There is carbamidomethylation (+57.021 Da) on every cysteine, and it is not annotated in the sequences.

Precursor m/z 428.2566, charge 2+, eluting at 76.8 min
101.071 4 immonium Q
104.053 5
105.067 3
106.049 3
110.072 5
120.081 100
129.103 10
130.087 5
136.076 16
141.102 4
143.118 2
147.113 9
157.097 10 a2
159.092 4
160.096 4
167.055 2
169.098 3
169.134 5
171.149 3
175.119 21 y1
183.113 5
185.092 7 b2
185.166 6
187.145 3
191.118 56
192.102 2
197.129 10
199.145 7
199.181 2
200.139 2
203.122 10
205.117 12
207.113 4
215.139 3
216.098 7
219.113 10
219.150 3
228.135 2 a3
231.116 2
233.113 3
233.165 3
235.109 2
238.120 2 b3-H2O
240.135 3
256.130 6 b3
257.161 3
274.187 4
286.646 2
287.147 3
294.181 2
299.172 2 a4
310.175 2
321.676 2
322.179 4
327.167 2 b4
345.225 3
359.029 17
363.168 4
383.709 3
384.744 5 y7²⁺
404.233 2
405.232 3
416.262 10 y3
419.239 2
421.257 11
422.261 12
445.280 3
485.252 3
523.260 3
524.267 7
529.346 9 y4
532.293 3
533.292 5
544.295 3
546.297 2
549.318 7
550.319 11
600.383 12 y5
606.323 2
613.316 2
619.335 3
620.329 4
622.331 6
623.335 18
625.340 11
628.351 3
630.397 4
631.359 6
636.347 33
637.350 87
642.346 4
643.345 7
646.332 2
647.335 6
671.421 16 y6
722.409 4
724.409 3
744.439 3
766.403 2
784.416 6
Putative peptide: SPAALQLR (85%)
PTMs: none | Theoretical neutral mass: 854.4974 Da | Intensity explained: 14% | Cleavages seen: 6 of 7 | Termini: one end was not made by the enzyme

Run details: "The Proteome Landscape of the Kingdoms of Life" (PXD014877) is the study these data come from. Recorded for this sample: organism: Gallus gallus; fraction: high-pH fraction 7. Peptides were produced with trypsin as the protease. Fragmentation was carried out by HCD, with Q Exactive as the instrument.